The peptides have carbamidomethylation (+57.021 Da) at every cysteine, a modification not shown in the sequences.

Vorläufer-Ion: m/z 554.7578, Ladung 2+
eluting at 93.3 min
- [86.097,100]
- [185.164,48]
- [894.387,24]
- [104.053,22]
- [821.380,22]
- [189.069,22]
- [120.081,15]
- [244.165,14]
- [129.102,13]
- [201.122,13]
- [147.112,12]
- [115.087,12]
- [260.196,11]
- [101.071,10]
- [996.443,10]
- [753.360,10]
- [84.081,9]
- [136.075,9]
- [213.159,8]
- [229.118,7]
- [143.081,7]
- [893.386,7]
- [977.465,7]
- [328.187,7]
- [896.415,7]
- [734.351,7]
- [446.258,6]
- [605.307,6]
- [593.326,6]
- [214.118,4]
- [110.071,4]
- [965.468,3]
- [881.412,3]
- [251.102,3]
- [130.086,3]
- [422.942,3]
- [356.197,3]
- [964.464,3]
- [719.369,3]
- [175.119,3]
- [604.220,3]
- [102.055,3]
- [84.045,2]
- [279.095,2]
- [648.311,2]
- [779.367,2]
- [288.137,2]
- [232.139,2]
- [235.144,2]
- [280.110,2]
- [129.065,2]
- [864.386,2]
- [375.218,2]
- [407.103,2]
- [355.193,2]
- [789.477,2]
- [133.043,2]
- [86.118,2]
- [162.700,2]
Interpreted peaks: immonium L/I at 86.10, immonium M at 104.05, y7 at 821.38, b2 at 189.07, y9 at 977.47, y6 at 734.35, y5 at 605.31, y1 at 175.12, immonium E at 102.06, immonium E-H2O at 84.05, b3 at 288.14, y2 at 232.14
Ranking:
1. MGVSEEMLGR, probability 99%
PTMs: none | Monoisotopic mass: 1107.5053 Da | Matched intensity: 38% | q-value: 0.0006 | Observed mass: 1107.501 Da

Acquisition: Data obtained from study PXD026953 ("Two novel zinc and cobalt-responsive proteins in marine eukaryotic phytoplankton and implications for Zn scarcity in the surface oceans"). Sample conditions: organism: Thalassiosira pseudonana; strain: CCMP1335; material: whole cells; treatment: zinc added (no cobalt); time: log phase; medium: EDTA-buffered trace metal seawater medium. Protein cleavage by trypsin. Note that the instrument was Q Exactive.